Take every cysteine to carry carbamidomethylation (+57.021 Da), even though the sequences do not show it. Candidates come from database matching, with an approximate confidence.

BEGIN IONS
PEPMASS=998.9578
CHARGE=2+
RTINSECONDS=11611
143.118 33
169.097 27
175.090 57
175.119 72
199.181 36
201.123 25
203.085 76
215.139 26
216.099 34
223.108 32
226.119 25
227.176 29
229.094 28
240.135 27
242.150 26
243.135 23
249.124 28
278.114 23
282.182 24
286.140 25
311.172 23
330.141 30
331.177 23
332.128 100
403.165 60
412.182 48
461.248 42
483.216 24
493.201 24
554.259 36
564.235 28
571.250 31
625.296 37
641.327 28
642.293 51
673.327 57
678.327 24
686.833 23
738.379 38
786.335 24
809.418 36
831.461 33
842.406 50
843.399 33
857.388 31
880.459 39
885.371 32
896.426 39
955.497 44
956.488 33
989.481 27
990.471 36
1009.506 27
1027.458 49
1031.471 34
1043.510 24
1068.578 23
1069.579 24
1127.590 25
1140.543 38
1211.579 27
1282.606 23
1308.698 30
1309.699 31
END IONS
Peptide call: AMEAPAAGDAAALAAYNNTFG
Certainty: 0.99
Calculated mass: 1995.8996 Da
Precursor mass error: +0.7 ppm
Backbone bonds with an ion: 11 of 20
Measured neutral mass: 1995.901 Da
Cleavage: one end was not made by the enzyme
Explained peaks: 175.090 [a2], 203.085 [b2], 223.108 [y2], 240.135 [int APA], 311.172 [int APAA], 330.141 [int NNT], 332.128 [b3], 403.165 [b4], 412.182 [int PAAGD], 571.250 [b6], 642.293 [b7], 786.335 [y7], 857.388 [y8], 885.371 [b10], 1027.458 [b12], 1140.543 [b13], 1211.579 [b14], 1282.606 [b15]

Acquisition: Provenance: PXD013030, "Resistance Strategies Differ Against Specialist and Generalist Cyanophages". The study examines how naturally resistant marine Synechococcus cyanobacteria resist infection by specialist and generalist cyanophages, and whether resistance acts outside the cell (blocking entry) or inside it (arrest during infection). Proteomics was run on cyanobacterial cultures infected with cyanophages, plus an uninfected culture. Recorded for this sample: organism: Synechococcus; treatment: cyanophage infection. Cleaved with trypsin. These are HCD spectra acquired on Q Exactive.